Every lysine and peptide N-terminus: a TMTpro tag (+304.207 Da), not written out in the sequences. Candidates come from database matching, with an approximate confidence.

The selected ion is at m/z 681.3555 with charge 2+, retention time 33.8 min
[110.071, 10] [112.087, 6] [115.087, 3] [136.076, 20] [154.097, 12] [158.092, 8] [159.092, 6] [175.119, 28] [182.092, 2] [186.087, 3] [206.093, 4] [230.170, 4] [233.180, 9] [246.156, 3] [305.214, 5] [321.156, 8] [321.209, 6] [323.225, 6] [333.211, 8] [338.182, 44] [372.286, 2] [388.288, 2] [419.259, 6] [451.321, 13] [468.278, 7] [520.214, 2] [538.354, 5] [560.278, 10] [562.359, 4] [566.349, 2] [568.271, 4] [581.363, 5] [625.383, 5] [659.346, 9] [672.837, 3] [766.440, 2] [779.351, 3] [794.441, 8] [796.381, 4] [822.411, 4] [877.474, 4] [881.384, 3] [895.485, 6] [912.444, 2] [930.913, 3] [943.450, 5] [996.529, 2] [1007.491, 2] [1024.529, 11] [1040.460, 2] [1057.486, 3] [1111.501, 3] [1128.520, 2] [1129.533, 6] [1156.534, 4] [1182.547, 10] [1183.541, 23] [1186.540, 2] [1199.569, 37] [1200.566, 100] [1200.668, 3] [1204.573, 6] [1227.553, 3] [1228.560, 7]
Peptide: NFDLTEYR
Conf.: 99%
Chemical formula: C55[13C]7H93N13[15N]2O19 | Monoisotopic mass: 1360.6948 Da | Measured neutral mass: 1360.696 Da
Peak labels: 112.087 is Imm-R-NH3; 136.076 is Imm-Y; 158.092 is y1-NH3; 175.119 is y1; 305.214 is cleaved tag; 321.156 is y2-NH3; 338.182 is y2; 419.259 is b1; 568.271 is y4; 672.837 is precursor-NH3^2; 766.440 is a4; 779.351 is y6-NH3; 794.441 is b4; 796.381 is y6; 877.474 is b5-H2O; 895.485 is b5; 943.450 is y7; 996.529 is a6; 1007.491 is b6-NH3; 1024.529 is b6

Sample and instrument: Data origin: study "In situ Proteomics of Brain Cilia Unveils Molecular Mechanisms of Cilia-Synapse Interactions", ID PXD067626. The sample comes from Mus musculus. Sample details: extract: streptavidin-enriched biotinylated proteins; fraction: fraction 4. Digestion: trypsin. The data were collected using HCD fragmentation.